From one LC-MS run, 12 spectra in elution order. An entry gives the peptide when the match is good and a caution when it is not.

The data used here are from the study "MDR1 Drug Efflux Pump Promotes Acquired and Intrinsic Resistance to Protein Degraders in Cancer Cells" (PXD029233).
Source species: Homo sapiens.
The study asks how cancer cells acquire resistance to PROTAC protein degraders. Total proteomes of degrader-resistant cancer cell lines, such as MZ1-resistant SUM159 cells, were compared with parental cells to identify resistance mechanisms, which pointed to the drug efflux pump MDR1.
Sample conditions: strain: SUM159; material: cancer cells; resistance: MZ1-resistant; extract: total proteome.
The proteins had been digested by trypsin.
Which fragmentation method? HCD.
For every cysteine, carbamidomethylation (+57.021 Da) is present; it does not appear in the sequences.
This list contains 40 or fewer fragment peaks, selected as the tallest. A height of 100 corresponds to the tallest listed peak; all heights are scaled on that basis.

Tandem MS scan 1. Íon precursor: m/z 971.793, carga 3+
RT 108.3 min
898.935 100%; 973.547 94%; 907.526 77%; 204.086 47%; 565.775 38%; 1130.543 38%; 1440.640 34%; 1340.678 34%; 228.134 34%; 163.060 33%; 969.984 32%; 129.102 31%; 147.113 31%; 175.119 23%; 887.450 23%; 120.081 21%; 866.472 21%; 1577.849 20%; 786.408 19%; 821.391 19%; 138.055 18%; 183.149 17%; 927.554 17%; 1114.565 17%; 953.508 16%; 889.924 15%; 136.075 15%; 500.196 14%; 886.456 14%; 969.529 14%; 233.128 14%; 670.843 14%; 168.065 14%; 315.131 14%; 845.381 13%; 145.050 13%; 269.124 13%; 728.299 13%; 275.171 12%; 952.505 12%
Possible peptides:
1. DAVNQM[+15.9949]AVCPGNAVEPLPSNSENLQNK with an M+1 precursor | 55%
Observed mass: 2912.357 Da (M+1 peak)
Explained peaks:
898.935 100% [unknown]; 973.547 94% [unknown]; 907.526 77% [unknown]; 204.086 47% [unknown]; 565.775 38% [y(10)^2]; 1130.543 38% [y(10)]; 1440.640 34% [unknown]; 1340.678 34% [y(12)]; 228.134 34% [unknown]; 163.060 33% [unknown]; 969.984 32% [unknown]; 129.102 31% [y(1)-H2O]; 147.113 31% [y(1)]; 175.119 23% [unknown]; 887.450 23% [unknown]; 120.081 21% [unknown]; 866.472 21% [unknown]; 1577.849 20% [unknown]; 786.408 19% [unknown]; 821.391 19% [unknown]; 138.055 18% [unknown]; 183.149 17% [unknown]; 927.554 17% [unknown]; 1114.565 17% [unknown]; 953.508 16% [unknown]; 889.924 15% [unknown]; 136.075 15% [unknown]; 500.196 14% [unknown]; 886.456 14% [unknown]; 969.529 14% [unknown]; 233.128 14% [unknown]; 670.843 14% [y(12)^2]; 168.065 14% [unknown]; 315.131 14% [unknown]; 845.381 13% [b(8)]; 145.050 13% [unknown]; 269.124 13% [unknown]; 728.299 13% [b(7)-H2O]; 275.171 12% [unknown]; 952.505 12% [unknown]

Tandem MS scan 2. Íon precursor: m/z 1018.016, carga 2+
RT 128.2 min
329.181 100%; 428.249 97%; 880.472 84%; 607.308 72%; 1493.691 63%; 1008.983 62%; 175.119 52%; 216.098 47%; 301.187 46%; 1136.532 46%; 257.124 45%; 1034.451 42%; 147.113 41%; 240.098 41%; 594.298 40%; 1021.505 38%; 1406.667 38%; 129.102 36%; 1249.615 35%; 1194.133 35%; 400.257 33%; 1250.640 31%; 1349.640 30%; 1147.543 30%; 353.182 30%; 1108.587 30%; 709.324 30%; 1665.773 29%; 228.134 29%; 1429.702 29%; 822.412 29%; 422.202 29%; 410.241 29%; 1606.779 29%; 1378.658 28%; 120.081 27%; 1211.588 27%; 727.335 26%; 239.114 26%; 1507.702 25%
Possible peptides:
1. TGGLVISGPM[+15.9949]LQQEPESFK with an M+1 precursor | 90%
Observed mass: 2034.017 Da (M+1 peak)
Explained peaks:
329.181 100% [b(4)]; 428.249 97% [b(5)]; 880.472 84% [unknown]; 607.308 72% [y(5)]; 1493.691 63% [y(13)]; 1008.983 62% [unknown]; 175.119 52% [unknown]; 216.098 47% [b(3)]; 301.187 46% [a(4)]; 1136.532 46% [unknown]; 257.124 45% [unknown]; 1034.451 42% [unknown]; 147.113 41% [y(1)]; 240.098 41% [unknown]; 594.298 40% [unknown]; 1021.505 38% [unknown]; 1406.667 38% [y(12)]; 129.102 36% [y(1)-H2O]; 1249.615 35% [unknown]; 1194.133 35% [unknown]; 400.257 33% [a(5)]; 1250.640 31% [unknown]; 1349.640 30% [y(11)]; 1147.543 30% [unknown]; 353.182 30% [unknown]; 1108.587 30% [unknown]; 709.324 30% [unknown]; 1665.773 29% [unknown]; 228.134 29% [internal GGL]; 1429.702 29% [y(13)-CH4SO]; 822.412 29% [unknown]; 422.202 29% [unknown]; 410.241 29% [b(5)-H2O]; 1606.779 29% [y(14)]; 1378.658 28% [unknown]; 120.081 27% [immonium F]; 1211.588 27% [unknown]; 727.335 26% [unknown]; 239.114 26% [unknown]; 1507.702 25% [unknown]

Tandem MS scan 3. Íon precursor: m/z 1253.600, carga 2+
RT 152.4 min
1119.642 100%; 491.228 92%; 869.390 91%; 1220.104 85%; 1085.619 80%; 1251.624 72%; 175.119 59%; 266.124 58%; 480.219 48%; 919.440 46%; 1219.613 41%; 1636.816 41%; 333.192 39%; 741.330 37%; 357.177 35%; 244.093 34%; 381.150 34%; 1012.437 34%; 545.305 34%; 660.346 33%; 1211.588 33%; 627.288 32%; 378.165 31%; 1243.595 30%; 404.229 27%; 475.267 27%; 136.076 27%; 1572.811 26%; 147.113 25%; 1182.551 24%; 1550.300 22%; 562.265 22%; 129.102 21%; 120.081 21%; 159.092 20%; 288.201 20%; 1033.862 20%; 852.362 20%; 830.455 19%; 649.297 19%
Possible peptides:
1. HQDVFNQPTLNSFM[+15.9949]GLGQAAWK with an M+1 precursor | 98%
Observed mass: 2505.185 Da (M+1 peak)
Explained peaks:
1119.642 100% [unknown]; 491.228 92% [unknown]; 869.390 91% [b(7)]; 1220.104 85% [unknown]; 1085.619 80% [unknown]; 1251.624 72% [unknown]; 175.119 59% [unknown]; 266.124 58% [b(2)]; 480.219 48% [b(4)]; 919.440 46% [unknown]; 1219.613 41% [unknown]; 1636.816 41% [y(15)]; 333.192 39% [y(2)]; 741.330 37% [b(6)]; 357.177 35% [unknown]; 244.093 34% [unknown]; 381.150 34% [b(3)]; 1012.437 34% [unknown]; 545.305 34% [unknown]; 660.346 33% [y(6)]; 1211.588 33% [y(11)]; 627.288 32% [b(5)]; 378.165 31% [unknown]; 1243.595 30% [unknown]; 404.229 27% [y(3)]; 475.267 27% [y(4)]; 136.076 27% [unknown]; 1572.811 26% [y(15)-CH4SO]; 147.113 25% [y(1)]; 1182.551 24% [unknown]; 1550.300 22% [unknown]; 562.265 22% [unknown]; 129.102 21% [y(1)-H2O]; 120.081 21% [immonium F]; 159.092 20% [immonium W]; 288.201 20% [unknown]; 1033.862 20% [unknown]; 852.362 20% [b(7)-NH3]; 830.455 19% [y(8)]; 649.297 19% [unknown]

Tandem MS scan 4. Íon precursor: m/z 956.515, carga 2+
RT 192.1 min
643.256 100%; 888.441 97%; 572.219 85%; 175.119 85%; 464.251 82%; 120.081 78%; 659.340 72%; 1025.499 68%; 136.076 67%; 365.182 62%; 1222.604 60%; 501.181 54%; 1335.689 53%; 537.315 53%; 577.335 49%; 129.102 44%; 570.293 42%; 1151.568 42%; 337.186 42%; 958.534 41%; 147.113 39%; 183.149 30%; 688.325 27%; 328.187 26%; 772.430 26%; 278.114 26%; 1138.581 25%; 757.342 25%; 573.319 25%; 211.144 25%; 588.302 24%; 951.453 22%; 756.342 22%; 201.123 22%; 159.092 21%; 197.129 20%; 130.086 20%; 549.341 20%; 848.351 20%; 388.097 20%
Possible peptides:
1. LPN[-17.0265]GLVIASLENYSPVSR | 40%
Observed mass: 1911.015 Da
Explained peaks:
643.256 100% [unknown]; 888.441 97% [unknown]; 572.219 85% [unknown]; 175.119 85% [y(1)]; 464.251 82% [internal PN[-17.0265]GLV]; 120.081 78% [unknown]; 659.340 72% [y(12)-H2O^2]; 1025.499 68% [unknown]; 136.076 67% [immonium Y]; 365.182 62% [b(4)]; 1222.604 60% [y(11)]; 501.181 54% [unknown]; 1335.689 53% [y(12)]; 537.315 53% [unknown]; 577.335 49% [b(6)]; 129.102 44% [unknown]; 570.293 42% [unknown]; 1151.568 42% [y(10)]; 337.186 42% [a(4)]; 958.534 41% [unknown]; 147.113 39% [unknown]; 183.149 30% [a(2)]; 688.325 27% [unknown]; 328.187 26% [unknown]; 772.430 26% [unknown]; 278.114 26% [unknown]; 1138.581 25% [unknown]; 757.342 25% [unknown]; 573.319 25% [unknown]; 211.144 25% [b(2)]; 588.302 24% [unknown]; 951.453 22% [y(8)]; 756.342 22% [unknown]; 201.123 22% [unknown]; 159.092 21% [unknown]; 197.129 20% [unknown]; 130.086 20% [unknown]; 549.341 20% [a(6)]; 848.351 20% [unknown]; 388.097 20% [unknown]

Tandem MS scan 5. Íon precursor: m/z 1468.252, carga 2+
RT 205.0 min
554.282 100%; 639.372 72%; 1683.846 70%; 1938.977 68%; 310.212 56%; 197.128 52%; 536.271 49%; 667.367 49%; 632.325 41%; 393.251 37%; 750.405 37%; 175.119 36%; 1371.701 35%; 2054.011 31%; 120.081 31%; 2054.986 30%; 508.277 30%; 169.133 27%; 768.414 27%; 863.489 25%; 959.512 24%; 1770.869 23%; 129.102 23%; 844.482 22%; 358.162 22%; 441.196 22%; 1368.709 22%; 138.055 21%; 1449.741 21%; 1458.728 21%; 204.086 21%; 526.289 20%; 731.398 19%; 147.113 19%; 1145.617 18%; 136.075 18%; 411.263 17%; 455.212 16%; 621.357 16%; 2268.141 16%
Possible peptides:
1. EDLPVITIDPASPQSPESVDLVNEELK with an M+1 precursor | 99%
Observed mass: 2934.489 Da (M+1 peak)
Explained peaks:
554.282 100% [b(5)]; 639.372 72% [a(6)]; 1683.846 70% [y(15)]; 1938.977 68% [y(18)]; 310.212 56% [internal LPV]; 197.128 52% [internal PV]; 536.271 49% [b(5)-H2O]; 667.367 49% [b(6)]; 632.325 41% [y(5)]; 393.251 37% [unknown]; 750.405 37% [b(7)-H2O]; 175.119 36% [unknown]; 1371.701 35% [y(12)]; 2054.011 31% [y(19)]; 120.081 31% [unknown]; 2054.986 30% [unknown]; 508.277 30% [unknown]; 169.133 27% [internal PV-CO]; 768.414 27% [b(7)]; 863.489 25% [b(8)-H2O]; 959.512 24% [y(8)]; 1770.869 23% [y(16)]; 129.102 23% [y(1)-H2O]; 844.482 22% [y(7)]; 358.162 22% [b(3)]; 441.196 22% [unknown]; 1368.709 22% [unknown]; 138.055 21% [unknown]; 1449.741 21% [unknown]; 1458.728 21% [y(13)]; 204.086 21% [unknown]; 526.289 20% [a(5)]; 731.398 19% [y(6)]; 147.113 19% [y(1)]; 1145.617 18% [y(10)]; 136.075 18% [unknown]; 411.263 17% [internal PVIT]; 455.212 16% [b(4)]; 621.357 16% [unknown]; 2268.141 16% [y(21)]

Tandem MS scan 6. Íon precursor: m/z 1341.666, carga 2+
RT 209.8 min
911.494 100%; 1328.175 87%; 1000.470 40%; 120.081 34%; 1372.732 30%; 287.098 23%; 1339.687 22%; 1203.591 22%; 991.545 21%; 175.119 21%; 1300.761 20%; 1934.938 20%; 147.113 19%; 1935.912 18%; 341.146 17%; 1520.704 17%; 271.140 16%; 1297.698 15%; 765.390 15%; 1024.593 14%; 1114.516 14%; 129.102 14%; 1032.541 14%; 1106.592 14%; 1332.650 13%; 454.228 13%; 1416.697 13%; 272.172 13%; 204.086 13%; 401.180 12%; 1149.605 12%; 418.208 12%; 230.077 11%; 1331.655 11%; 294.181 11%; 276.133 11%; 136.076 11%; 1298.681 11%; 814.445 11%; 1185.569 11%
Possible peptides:
1. QAAFQSLGPFISTFANPSSSGQYFK with an M+2 precursor | 85%
Observed mass: 2681.317 Da (M+2 peak)
Explained peaks:
911.494 100% [unknown]; 1328.175 87% [unknown]; 1000.470 40% [y(9)]; 120.081 34% [immonium F]; 1372.732 30% [unknown]; 287.098 23% [unknown]; 1339.687 22% [unknown]; 1203.591 22% [unknown]; 991.545 21% [unknown]; 175.119 21% [unknown]; 1300.761 20% [unknown]; 1934.938 20% [y(18)]; 147.113 19% [y(1)]; 1935.912 18% [unknown]; 341.146 17% [unknown]; 1520.704 17% [y(14)]; 271.140 16% [b(3)]; 1297.698 15% [unknown]; 765.390 15% [unknown]; 1024.593 14% [unknown]; 1114.516 14% [y(10)]; 129.102 14% [y(1)-H2O]; 1032.541 14% [unknown]; 1106.592 14% [unknown]; 1332.650 13% [unknown]; 454.228 13% [unknown]; 1416.697 13% [unknown]; 272.172 13% [unknown]; 204.086 13% [unknown]; 401.180 12% [b(4)-NH3]; 1149.605 12% [unknown]; 418.208 12% [b(4)]; 230.077 11% [unknown]; 1331.655 11% [precursor-H2O^2]; 294.181 11% [y(2)]; 276.133 11% [unknown]; 136.076 11% [immonium Y]; 1298.681 11% [unknown]; 814.445 11% [unknown]; 1185.569 11% [unknown]

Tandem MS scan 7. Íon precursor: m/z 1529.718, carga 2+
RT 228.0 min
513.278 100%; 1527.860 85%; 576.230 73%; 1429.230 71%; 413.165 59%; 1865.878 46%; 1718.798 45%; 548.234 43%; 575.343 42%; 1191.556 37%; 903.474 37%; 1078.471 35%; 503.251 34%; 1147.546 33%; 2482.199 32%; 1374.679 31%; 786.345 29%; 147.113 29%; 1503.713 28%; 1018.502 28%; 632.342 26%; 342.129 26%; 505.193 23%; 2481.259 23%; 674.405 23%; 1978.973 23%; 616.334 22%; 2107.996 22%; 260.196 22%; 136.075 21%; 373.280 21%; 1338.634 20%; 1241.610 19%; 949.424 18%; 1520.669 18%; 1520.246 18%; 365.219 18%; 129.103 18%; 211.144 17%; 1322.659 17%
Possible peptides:
1. YPDEAPLYEIFSQENLEDNDVSDILK with an M+2 precursor | 99%
Observed mass: 3057.421 Da (M+2 peak)
Explained peaks:
513.278 100% [unknown]; 1527.860 85% [unknown]; 576.230 73% [b(5)]; 1429.230 71% [unknown]; 413.165 59% [internal PDEA]; 1865.878 46% [y(16)]; 1718.798 45% [y(15)]; 548.234 43% [a(5)]; 575.343 42% [y(5)]; 1191.556 37% [b(10)]; 903.474 37% [y(8)]; 1078.471 35% [b(9)]; 503.251 34% [internal PLYE]; 1147.546 33% [y(10)]; 2482.199 32% [unknown]; 1374.679 31% [y(12)]; 786.345 29% [unknown]; 147.113 29% [y(1)]; 1503.713 28% [y(13)]; 1018.502 28% [y(9)]; 632.342 26% [unknown]; 342.129 26% [internal PDE]; 505.193 23% [b(4)]; 2481.259 23% [unknown]; 674.405 23% [y(6)]; 1978.973 23% [y(17)]; 616.334 22% [internal PLYEI]; 2107.996 22% [y(18)]; 260.196 22% [y(2)]; 136.075 21% [immonium Y]; 373.280 21% [y(3)]; 1338.634 20% [b(11)]; 1241.610 19% [unknown]; 949.424 18% [b(8)]; 1520.669 18% [unknown]; 1520.246 18% [unknown]; 365.219 18% [unknown]; 129.103 18% [y(1)-H2O]; 211.144 17% [internal PL]; 1322.659 17% [unknown]

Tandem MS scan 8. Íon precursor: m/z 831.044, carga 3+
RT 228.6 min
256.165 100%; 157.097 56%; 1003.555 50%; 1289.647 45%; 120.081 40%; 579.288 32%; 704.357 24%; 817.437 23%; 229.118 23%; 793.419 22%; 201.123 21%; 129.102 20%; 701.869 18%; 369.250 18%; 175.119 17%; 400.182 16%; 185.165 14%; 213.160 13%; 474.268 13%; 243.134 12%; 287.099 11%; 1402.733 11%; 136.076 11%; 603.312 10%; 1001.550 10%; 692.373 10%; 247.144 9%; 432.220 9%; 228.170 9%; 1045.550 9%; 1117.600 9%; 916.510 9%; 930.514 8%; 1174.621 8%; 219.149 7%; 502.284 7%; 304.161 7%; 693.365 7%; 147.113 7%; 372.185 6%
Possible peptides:
1. NSEGDENYM[+15.9949]EFLEVLTEGLER with an M+1 precursor | 85%
Observed mass: 2490.110 Da (M+1 peak)
Explained peaks:
256.165 100% [unknown]; 157.097 56% [unknown]; 1003.555 50% [unknown]; 1289.647 45% [unknown]; 120.081 40% [immonium F]; 579.288 32% [unknown]; 704.357 24% [y(6)]; 817.437 23% [y(7)]; 229.118 23% [unknown]; 793.419 22% [unknown]; 201.123 21% [unknown]; 129.102 20% [unknown]; 701.869 18% [unknown]; 369.250 18% [unknown]; 175.119 17% [y(1)]; 400.182 16% [unknown]; 185.165 14% [unknown]; 213.160 13% [unknown]; 474.268 13% [y(4)]; 243.134 12% [unknown]; 287.099 11% [unknown]; 1402.733 11% [unknown]; 136.076 11% [immonium Y]; 603.312 10% [y(5)]; 1001.550 10% [unknown]; 692.373 10% [unknown]; 247.144 9% [unknown]; 432.220 9% [unknown]; 228.170 9% [unknown]; 1045.550 9% [y(9)]; 1117.600 9% [unknown]; 916.510 9% [y(8)]; 930.514 8% [unknown]; 1174.621 8% [unknown]; 219.149 7% [unknown]; 502.284 7% [unknown]; 304.161 7% [y(2)]; 693.365 7% [unknown]; 147.113 7% [unknown]; 372.185 6% [unknown]

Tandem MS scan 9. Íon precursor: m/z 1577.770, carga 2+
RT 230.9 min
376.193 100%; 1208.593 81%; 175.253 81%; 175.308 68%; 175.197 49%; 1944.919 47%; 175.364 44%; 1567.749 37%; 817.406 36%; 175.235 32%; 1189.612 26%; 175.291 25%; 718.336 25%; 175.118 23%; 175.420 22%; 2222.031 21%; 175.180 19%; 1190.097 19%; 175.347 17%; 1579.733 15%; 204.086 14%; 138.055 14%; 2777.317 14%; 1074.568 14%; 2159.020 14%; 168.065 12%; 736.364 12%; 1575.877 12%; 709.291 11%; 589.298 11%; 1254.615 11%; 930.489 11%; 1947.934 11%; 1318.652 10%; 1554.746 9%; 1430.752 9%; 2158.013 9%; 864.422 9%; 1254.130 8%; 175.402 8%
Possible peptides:
1. AFADALEVIPMALSENSGM[+15.9949]NPIQTMTEVR with an M+3 precursor | 60%
2. AFADALEVIPM[+15.9949]ALSENSGMNPIQTMTEVR with an M+3 precursor | 30%
Observed mass: 3153.525 Da (M+3 peak)
Explained peaks for the first candidate:
376.193 100% [unknown]; 1208.593 81% [y(22)-H2O^2]; 175.253 81% [unknown]; 175.308 68% [unknown]; 175.197 49% [unknown]; 1944.919 47% [unknown]; 175.364 44% [unknown]; 1567.749 37% [precursor-NH3^2]; 817.406 36% [b(8)]; 175.235 32% [unknown]; 1189.612 26% [unknown]; 175.291 25% [unknown]; 718.336 25% [b(7)]; 175.118 23% [y(1)]; 175.420 22% [unknown]; 2222.031 21% [y(20)]; 175.180 19% [unknown]; 1190.097 19% [unknown]; 175.347 17% [unknown]; 1579.733 15% [unknown]; 204.086 14% [unknown]; 138.055 14% [unknown]; 2777.317 14% [unknown]; 1074.568 14% [y(9)]; 2159.020 14% [y(20)-CH4SO iso1]; 168.065 12% [unknown]; 736.364 12% [y(6)]; 1575.877 12% [unknown]; 709.291 11% [unknown]; 589.298 11% [b(6)]; 1254.615 11% [unknown]; 930.489 11% [b(9)]; 1947.934 11% [unknown]; 1318.652 10% [unknown]; 1554.746 9% [unknown]; 1430.752 9% [unknown]; 2158.013 9% [y(20)-CH4SO]; 864.422 9% [y(7)]; 1254.130 8% [unknown]; 175.402 8% [unknown]

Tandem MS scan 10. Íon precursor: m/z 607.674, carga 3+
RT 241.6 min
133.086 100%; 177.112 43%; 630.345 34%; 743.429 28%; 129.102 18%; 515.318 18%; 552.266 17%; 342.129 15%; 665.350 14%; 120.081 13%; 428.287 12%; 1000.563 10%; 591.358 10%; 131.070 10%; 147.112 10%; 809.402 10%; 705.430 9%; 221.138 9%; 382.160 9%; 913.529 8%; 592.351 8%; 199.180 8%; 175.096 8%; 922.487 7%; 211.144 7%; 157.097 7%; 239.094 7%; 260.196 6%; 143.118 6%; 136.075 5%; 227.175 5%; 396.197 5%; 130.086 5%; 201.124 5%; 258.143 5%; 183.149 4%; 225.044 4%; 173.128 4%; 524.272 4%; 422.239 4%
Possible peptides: none found
Observed mass: 1820.000 Da

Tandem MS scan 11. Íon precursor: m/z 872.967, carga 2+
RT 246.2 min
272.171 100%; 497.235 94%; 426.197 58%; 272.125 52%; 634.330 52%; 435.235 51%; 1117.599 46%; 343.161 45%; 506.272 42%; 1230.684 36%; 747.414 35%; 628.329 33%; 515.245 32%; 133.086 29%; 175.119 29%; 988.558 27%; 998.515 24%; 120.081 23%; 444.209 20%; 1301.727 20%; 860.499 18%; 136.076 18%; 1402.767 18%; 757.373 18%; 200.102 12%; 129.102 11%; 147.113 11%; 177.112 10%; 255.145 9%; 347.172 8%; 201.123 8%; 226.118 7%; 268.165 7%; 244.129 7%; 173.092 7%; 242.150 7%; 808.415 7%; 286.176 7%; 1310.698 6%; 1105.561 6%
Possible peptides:
1. [+43.0058]-DLATALEQLLQAYPR | 85%
Observed mass: 1743.919 Da
Explained peaks:
272.171 100% [y(2)]; 497.235 94% [b(5)-H2O]; 426.197 58% [b(4)-H2O]; 272.125 52% [b(2)]; 634.330 52% [y(5)]; 435.235 51% [y(3)]; 1117.599 46% [y(9)]; 343.161 45% [b(3)]; 506.272 42% [y(4)]; 1230.684 36% [y(10)]; 747.414 35% [y(6)]; 628.329 33% [b(6)]; 515.245 32% [b(5)]; 133.086 29% [unknown]; 175.119 29% [y(1)]; 988.558 27% [y(8)]; 998.515 24% [b(9)]; 120.081 23% [unknown]; 444.209 20% [b(4)]; 1301.727 20% [y(11)]; 860.499 18% [y(7)]; 136.076 18% [immonium Y]; 1402.767 18% [y(12)]; 757.373 18% [b(7)]; 200.102 12% [internal QA]; 129.102 11% [unknown]; 147.113 11% [unknown]; 177.112 10% [unknown]; 255.145 9% [y(2)-NH3]; 347.172 8% [unknown]; 201.123 8% [unknown]; 226.118 7% [unknown]; 268.165 7% [internal LAT-H2O]; 244.129 7% [a(2)]; 173.092 7% [internal AT]; 242.150 7% [internal QL]; 808.415 7% [unknown]; 286.176 7% [internal LAT]; 1310.698 6% [b(12)]; 1105.561 6% [unknown]

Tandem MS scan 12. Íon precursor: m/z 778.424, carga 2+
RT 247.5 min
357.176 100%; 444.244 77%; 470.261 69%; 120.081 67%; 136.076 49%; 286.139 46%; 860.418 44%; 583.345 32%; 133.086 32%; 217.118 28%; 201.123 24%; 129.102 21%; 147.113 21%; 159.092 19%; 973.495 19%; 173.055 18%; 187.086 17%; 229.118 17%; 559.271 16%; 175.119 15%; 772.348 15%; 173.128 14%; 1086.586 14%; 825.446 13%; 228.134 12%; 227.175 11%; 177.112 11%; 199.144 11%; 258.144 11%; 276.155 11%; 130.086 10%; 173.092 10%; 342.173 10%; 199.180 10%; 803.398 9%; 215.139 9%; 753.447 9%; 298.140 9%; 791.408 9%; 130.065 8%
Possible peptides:
1. [+43.0058]-ELAILLGMLDPAEK | 90%
Observed mass: 1554.833 Da
Explained peaks:
357.176 100% [b(3)]; 444.244 77% [y(4)]; 470.261 69% [b(4)]; 120.081 67% [unknown]; 136.076 49% [unknown]; 286.139 46% [b(2)]; 860.418 44% [y(8)]; 583.345 32% [b(5)]; 133.086 32% [unknown]; 217.118 28% [unknown]; 201.123 24% [internal LD-CO]; 129.102 21% [y(1)-H2O]; 147.113 21% [y(1)]; 159.092 19% [unknown]; 973.495 19% [y(9)]; 173.055 18% [b(1)]; 187.086 17% [unknown]; 229.118 17% [internal LD]; 559.271 16% [y(5)]; 175.119 15% [unknown]; 772.348 15% [unknown]; 173.128 14% [unknown]; 1086.586 14% [y(10)]; 825.446 13% [unknown]; 228.134 12% [unknown]; 227.175 11% [internal IL]; 177.112 11% [unknown]; 199.144 11% [unknown]; 258.144 11% [a(2)]; 276.155 11% [y(2)]; 130.086 10% [y(1)-NH3]; 173.092 10% [unknown]; 342.173 10% [unknown]; 199.180 10% [internal IL-CO]; 803.398 9% [y(7)]; 215.139 9% [unknown]; 753.447 9% [b(7)]; 298.140 9% [internal PAE]; 791.408 9% [unknown]; 130.065 8% [unknown]